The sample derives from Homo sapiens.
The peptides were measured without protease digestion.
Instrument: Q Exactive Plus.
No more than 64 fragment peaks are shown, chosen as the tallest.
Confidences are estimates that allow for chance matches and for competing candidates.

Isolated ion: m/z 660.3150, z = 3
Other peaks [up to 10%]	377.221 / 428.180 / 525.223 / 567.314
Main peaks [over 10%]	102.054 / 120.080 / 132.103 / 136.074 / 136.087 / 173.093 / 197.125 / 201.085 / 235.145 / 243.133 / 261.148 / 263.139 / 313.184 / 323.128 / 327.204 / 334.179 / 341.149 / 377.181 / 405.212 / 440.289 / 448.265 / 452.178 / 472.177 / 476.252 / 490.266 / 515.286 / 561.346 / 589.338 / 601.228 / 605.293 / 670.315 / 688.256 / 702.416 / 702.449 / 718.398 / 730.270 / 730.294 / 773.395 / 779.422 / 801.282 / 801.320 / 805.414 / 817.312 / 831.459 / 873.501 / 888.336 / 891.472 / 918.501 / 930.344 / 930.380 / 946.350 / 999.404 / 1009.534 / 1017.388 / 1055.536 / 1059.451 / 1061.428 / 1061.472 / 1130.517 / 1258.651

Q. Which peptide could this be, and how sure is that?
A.
* YVAAAIIESPGGEMEEAEL (near certain)

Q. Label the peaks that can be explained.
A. 132.103: y1 +L | 261.148: y2 +E | 1061.428: y10 | 263.139: b2 +YV | 334.179: b3 +A | 405.212: b4 +A | 476.252: b5 +A | 589.338: b6 +I | 702.416: b7 +I | 831.459: b8 +E | 918.501: b9 +S | 1258.651: b13 | 243.133: y2-H2O | 235.145: a2 | 377.221: a4 | 561.346: a6 | 327.204: AAAI internal | 341.149: PGGE internal | 601.228: PGGEME internal | 136.074: Y immonium

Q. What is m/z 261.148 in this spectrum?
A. m/z 261.148 = y2; the last 2 residues (EL), charge 1+.

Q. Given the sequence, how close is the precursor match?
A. That is an error of -0.5 ppm, since the calculated m/z is 660.3153.